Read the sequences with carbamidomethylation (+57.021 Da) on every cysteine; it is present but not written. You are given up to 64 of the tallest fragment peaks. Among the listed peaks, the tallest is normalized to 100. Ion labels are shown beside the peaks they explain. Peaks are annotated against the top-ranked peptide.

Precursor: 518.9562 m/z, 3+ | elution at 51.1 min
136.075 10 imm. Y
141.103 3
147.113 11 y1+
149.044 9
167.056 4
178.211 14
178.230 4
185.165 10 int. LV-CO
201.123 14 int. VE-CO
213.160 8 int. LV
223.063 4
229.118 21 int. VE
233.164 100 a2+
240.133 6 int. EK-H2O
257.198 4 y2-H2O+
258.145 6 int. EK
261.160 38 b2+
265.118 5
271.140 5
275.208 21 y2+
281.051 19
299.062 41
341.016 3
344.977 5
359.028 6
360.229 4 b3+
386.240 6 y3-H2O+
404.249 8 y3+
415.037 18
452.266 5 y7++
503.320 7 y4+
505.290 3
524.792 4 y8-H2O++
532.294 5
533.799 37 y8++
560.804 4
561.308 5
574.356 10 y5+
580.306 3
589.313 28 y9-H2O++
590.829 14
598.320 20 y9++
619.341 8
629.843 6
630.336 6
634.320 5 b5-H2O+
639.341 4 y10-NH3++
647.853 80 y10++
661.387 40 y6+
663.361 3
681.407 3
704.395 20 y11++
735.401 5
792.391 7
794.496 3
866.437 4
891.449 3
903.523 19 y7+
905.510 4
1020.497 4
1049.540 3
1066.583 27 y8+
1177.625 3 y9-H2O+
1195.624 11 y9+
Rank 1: FLVEYK[+114.0429]SAVEKK
Match probability: 99%
Modifications: a diglycine remnant of ubiquitin on K6
Calculated mass: 1553.8453 Da
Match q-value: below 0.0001
Protein: Histone acetyltransferase type B catalytic subunit (HAT1, O14929)
Protein's organism: Homo sapiens
Precursor neutral mass: 1553.847 Da
Order not shown by the fragments: none

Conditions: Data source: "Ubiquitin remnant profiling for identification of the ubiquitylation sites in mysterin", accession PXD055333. Source species: Homo sapiens. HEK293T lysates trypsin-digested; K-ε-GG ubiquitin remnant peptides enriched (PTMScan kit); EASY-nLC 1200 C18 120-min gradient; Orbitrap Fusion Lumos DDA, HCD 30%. Conditions of this sample: strain: HEK293T; material: cells; genotype: mysterin ATPase mutant (K2426A/K2775A) overexpression; extract: K-ε-GG ubiquitin remnant peptide enrichment. Digestion: trypsin. Tandem mass spectra were obtained on Orbitrap Fusion Lumos by means of HCD fragmentation.